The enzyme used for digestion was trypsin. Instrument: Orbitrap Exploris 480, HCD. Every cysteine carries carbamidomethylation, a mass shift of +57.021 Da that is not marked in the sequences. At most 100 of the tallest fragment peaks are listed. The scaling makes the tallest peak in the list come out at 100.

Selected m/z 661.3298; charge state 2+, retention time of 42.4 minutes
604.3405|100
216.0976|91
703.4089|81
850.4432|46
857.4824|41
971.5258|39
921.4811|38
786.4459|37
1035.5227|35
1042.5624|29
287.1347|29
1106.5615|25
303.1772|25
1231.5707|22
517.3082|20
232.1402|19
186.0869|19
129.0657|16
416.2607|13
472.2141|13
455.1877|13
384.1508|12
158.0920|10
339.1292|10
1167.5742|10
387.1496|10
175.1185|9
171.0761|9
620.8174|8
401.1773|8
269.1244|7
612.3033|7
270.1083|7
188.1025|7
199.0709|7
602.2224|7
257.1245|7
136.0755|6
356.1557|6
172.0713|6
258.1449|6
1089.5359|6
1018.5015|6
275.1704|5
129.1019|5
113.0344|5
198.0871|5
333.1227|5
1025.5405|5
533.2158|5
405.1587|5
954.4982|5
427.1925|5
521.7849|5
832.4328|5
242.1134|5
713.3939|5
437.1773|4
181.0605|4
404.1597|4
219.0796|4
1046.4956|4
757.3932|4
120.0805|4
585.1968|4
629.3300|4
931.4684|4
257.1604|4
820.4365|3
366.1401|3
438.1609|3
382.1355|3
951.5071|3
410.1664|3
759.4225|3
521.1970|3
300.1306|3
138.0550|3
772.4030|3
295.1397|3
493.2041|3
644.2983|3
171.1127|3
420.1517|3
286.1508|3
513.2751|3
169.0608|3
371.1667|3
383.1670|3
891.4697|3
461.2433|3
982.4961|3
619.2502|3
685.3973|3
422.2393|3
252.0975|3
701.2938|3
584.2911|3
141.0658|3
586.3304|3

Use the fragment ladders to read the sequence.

A precursor at m/z 661.3298 with charge 2+ means a neutral mass of 1320.645 Da.

y series read C-terminus first; origin at water plus a proton (19.018):
y1 175.1185: +156.1007 = R
y2 232.1402: +57.0217 = G
y3 303.1772: +71.0370 = A
y4 416.2607: +113.0835 = L/I
y5 517.3082: +101.0475 = T
y6 604.3405: +87.0323 = S
y7 703.4089: +99.0684 = V
y8 850.4432: +147.0343 = M(+15.99)
y9 921.4811: +71.0379 = A
y10 1035.5227: +114.0416 = N
y11 1106.5615: +71.0388 = A
Subtract the last y ion from the whole peptide (MH+): 215.09 = a gap that could be N + T, or Q + S

Reading from the N-terminal end, the b series starts at a proton (1.007):
b2 216.0976: +215.0903 = a gap that could be N + T, or Q + S
b3 287.1347: +71.0371 = A
b4 401.1773: +114.0426 = N
b5 472.2141: +71.0368 = A
b6 619.2502: +147.0361 = M(+15.99)

Together the steps give <gap 215.0903>ANAM[+15.9949]VSTLAGR, with each open stretch written as its mass. Any L could be I.

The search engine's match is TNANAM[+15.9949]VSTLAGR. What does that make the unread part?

TN accounts for the 215.0903 gap (calc. 215.091).
The peptide's calculated mass is 1320.646 Da.

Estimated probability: 99%
Fragment ions: y6 at 604.3405; b2 at 216.0976; y7 at 703.4089; y8 at 850.4432; y9-CH4SO at 857.4824; y10-CH4SO at 971.5258; y9 at 921.4811; y8-CH4SO at 786.4459; y10 at 1035.5227; y11-CH4SO at 1042.5624; b3 at 287.1347; y11 at 1106.5615; y3 at 303.1772; y5 at 517.3082; y2 at 232.1402; internal NA at 186.0869; internal AG at 129.0657; y4 at 416.2607; b5 at 472.2141; b5-NH3 at 455.1877; b4-NH3 at 384.1508; y1-NH3 at 158.0920; y1 at 175.1185; b4 at 401.1773; b3-H2O at 269.1244; b3-NH3 at 270.1083; a2 at 188.1025; b2-NH3 at 199.0709; b6-NH3 at 602.2224; internal ANA at 257.1245; y11-NH3 at 1089.5359; y10-NH3 at 1018.5015; b2-H2O at 198.0871; internal NAM[+15.9949] at 333.1227; y8-H2O at 832.4328; internal ANAM[+15.9949] at 404.1597; internal AM[+15.9949] at 219.0796; parent-CH4SO++ at 629.3300; internal NAN at 300.1306; y3-NH3 at 286.1508; internal NANA at 371.1667; b4-H2O at 383.1670; y9++ at 461.2433; b6 at 619.2502; y7-H2O at 685.3973; b7-NH3 at 701.2938; y6-H2O at 586.3304